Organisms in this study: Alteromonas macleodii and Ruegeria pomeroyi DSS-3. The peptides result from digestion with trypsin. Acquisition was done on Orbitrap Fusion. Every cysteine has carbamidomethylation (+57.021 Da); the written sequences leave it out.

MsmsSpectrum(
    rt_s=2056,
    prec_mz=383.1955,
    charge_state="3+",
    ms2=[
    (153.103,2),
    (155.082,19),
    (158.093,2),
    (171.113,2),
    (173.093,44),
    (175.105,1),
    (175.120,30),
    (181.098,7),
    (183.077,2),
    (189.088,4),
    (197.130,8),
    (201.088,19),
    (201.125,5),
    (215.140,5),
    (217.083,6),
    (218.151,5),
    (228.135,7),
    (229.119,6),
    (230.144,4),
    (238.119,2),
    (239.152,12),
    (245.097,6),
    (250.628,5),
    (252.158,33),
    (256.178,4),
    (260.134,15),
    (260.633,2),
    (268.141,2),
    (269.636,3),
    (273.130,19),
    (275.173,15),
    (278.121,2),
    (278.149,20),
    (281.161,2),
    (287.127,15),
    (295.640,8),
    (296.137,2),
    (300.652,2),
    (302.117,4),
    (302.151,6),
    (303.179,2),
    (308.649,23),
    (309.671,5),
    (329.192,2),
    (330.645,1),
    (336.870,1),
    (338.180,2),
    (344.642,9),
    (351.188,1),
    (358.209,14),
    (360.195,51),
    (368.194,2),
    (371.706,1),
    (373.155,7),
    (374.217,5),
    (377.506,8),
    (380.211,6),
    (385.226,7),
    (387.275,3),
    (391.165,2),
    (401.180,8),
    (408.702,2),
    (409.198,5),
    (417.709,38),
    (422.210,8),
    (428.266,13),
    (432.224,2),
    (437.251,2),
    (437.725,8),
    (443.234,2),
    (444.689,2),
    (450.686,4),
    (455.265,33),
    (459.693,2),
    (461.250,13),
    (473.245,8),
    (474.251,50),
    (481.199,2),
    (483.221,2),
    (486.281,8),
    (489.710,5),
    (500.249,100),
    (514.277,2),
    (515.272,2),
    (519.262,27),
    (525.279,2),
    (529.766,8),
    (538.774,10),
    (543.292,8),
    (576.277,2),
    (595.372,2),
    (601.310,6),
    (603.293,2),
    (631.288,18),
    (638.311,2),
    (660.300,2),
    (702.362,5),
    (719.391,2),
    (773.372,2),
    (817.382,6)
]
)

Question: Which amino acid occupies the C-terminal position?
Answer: Arginine (R).

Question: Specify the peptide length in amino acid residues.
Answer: 10 amino acid residues.

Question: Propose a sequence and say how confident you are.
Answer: AEIDTDTARR
Match probability: 0.99
Also possible: none in contention

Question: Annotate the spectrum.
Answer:
- y1-NH3, 158.093
- a2, 173.093
- y1, 175.120
- b2-H2O, 183.077
- b2, 201.088
- y4 2+, 252.158
- y5 2+, 309.671
- y6-H2O 2+, 351.188
- y6 2+, 360.195
- y7-H2O 2+, 408.702
- y7-NH3 2+, 409.198
- y7 2+, 417.709
- y8 2+, 474.251
- y4-NH3, 486.281
- y9-H2O 2+, 529.766
- y9 2+, 538.774
- y5-NH3, 601.310
- y6-NH3, 702.362
- y6, 719.391
- y7-NH3, 817.382
Probably co-isolated: VREDMPM[+15.9949]GAK/3 at m/z 383.85, with y2 218.151, b2 256.178, y3 275.173, y4 422.210, b4 500.249, y5 519.262, b5 631.288